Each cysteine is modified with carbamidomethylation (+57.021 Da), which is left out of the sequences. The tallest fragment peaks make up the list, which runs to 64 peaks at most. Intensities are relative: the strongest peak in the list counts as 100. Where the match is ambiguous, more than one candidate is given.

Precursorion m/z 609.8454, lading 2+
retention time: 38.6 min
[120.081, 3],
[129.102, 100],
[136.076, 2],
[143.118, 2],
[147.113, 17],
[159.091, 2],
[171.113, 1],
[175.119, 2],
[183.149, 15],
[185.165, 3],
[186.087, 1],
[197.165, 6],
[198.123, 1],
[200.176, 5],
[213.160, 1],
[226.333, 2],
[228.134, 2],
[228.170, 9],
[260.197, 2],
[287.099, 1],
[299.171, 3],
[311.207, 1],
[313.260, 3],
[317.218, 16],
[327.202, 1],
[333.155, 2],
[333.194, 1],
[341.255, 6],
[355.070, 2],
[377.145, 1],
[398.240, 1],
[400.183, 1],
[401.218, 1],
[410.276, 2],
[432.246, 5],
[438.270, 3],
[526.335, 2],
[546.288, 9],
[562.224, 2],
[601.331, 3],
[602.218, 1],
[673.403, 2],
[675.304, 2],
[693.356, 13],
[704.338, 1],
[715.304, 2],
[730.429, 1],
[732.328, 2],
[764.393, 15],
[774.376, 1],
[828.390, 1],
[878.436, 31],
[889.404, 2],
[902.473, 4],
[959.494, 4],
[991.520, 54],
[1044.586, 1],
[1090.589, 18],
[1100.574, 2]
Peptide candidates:
  KVINAFNDGLK	0.99
Modified residues: none; Chemical formula: C55H91N15O16; Error: -0.5 ppm; Share of listed intensity explained: 86%; Order not fixed by the main ion series: none
Peak labels: 120.081 immonium F, 129.102 y1-H2O, 143.118 int. GL-CO, 147.113 y1, 171.113 int. GL, 185.165 int. VI-CO, 186.087 int. NA, 200.176 a2, 213.160 int. VI, 228.134 int. IN, 228.170 b2, 260.197 y2, 287.099 int. NDG, 299.171 int. INA, 313.260 a3, 317.218 y3, 327.202 int. VIN, 333.155 int. NAF, 341.255 b3, 377.145 int. FND, 398.240 int. VINA, 400.183 int. NDGL, 432.246 y4, 438.270 b4-NH3, 526.335 b5, 546.288 y5, 601.331 parent-NH3++, 673.403 b6, 693.356 y6, 764.393 y7, 878.436 y8, 902.473 b8, 959.494 b9, 991.520 y9, 1090.589 y10

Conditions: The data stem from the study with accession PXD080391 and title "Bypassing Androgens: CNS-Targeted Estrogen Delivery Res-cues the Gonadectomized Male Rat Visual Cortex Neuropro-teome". Taxon: Rattus norvegicus. Sample conditions: strain: Brown Norway; material: visual cortex; treatment: orchiectomy. The digest was prepared with trypsin. MS used: Orbitrap Exploris 480.